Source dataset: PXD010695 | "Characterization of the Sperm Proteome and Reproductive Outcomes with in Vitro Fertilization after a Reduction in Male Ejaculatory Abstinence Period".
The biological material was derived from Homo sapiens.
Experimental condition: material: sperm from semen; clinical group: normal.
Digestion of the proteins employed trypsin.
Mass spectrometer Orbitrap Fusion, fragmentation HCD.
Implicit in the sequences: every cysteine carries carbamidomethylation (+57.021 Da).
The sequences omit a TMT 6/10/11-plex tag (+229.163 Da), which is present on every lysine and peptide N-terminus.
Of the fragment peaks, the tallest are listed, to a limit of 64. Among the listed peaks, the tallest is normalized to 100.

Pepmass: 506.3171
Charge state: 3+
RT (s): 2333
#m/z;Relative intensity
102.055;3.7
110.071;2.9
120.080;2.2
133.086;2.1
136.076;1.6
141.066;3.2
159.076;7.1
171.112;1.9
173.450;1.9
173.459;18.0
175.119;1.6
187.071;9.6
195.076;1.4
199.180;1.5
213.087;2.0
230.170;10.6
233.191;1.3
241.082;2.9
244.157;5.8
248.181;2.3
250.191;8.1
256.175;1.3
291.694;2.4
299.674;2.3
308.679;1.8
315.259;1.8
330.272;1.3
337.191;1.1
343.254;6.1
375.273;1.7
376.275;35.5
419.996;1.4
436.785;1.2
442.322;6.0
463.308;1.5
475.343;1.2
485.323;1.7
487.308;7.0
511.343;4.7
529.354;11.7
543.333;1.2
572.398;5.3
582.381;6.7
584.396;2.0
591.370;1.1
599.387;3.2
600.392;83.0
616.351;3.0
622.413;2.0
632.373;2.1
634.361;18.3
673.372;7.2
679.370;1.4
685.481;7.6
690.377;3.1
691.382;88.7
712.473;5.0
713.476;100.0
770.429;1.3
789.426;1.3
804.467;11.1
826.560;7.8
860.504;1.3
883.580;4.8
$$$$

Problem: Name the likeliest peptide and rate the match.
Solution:
1. LVSALIGEEK (99%)

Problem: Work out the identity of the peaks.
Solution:
  713.476 b5
  691.382 y4
  600.392 b4
  376.275 y1
  634.361 y3
  529.354 b3
  804.467 y5
  230.170 cleaved tag
  187.071 int(GE)
  826.560 b6
  685.481 a5
  673.372 y4-H2O
  159.076 int(SA)
  487.308 y2-H2O
  582.381 b4-H2O
  343.254 b1
  442.322 b2
  244.157 y2-H2O 2+
  572.398 a4
  883.580 b7
  511.343 b3-H2O
  102.055 imm E
  141.066 int(SA-H2O)
  616.351 y3-H2O
  171.112 int(IG)
  308.679 y3-H2O 2+
  315.259 a1
  337.191 y4-H2O 2+

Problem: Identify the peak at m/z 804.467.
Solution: At m/z 804.467 the ion is y5, which denotes the last 5 residues (IGEEK), charge 1+.